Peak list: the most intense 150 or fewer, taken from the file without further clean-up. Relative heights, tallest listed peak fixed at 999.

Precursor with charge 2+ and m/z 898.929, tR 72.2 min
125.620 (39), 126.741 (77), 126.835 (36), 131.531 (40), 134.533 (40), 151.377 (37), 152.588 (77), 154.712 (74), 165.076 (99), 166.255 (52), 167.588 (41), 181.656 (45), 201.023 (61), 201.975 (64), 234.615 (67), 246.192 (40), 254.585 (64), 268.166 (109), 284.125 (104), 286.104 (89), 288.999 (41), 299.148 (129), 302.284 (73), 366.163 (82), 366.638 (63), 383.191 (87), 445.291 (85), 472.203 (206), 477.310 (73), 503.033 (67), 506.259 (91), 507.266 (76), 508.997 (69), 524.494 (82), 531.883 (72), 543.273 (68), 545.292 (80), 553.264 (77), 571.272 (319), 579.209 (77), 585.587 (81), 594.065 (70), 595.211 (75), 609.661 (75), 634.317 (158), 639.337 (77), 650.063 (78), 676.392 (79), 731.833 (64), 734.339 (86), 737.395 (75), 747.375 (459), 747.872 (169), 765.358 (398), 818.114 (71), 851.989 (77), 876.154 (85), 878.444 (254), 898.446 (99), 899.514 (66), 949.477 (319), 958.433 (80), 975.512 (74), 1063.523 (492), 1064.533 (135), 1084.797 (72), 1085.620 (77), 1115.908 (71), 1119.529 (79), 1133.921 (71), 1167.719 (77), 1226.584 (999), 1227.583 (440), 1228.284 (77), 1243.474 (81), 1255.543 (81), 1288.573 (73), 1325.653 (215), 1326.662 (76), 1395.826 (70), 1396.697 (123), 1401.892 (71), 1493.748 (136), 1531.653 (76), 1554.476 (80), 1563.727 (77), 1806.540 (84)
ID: TSDPAVYNAIMQETTR
Estimated probability: 0.99
Modified residues: none | Molecular formula: C75H121N21O28S | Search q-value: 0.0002 | Protein: Serine hydroxymethyltransferase (glyA, Q3ZZG3) | Taxon: Dehalococcoides mccartyi | Measured neutral mass: 1795.843 Da | Order not fixed by the main ion series: T1-D3, E13-R16
What each peak is: 506.259 is y4, 634.317 is y5, 765.358 is y6, 878.444 is y7, 949.477 is y8, 1063.523 is y9, 1226.584 is y10, 1325.653 is y11, 1396.697 is y12, 1493.748 is y13, 747.375 is y13^2, 472.203 is b5, 571.272 is b6, 734.339 is b7, 286.104 is b3-H2O, 553.264 is b6-H2O, 268.166 is internal PAV, 284.125 is internal DPA, 383.191 is internal DPAV, 747.872 is y13^2+i, 1064.533 is y9+i, 1227.583 is y10+i, 1326.662 is y11+i

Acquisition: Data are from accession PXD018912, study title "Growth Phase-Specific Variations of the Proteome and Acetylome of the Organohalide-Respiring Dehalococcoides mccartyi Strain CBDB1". The sample under study is from Dehalococcoides mccartyi CBDB1. Experimental condition: strain: CBDB1; material: cells; medium: carbonate-buffered synthetic medium with acetate, hydrogen and 1,2,3-trichlorobenzene. Cleavage enzyme: trypsin.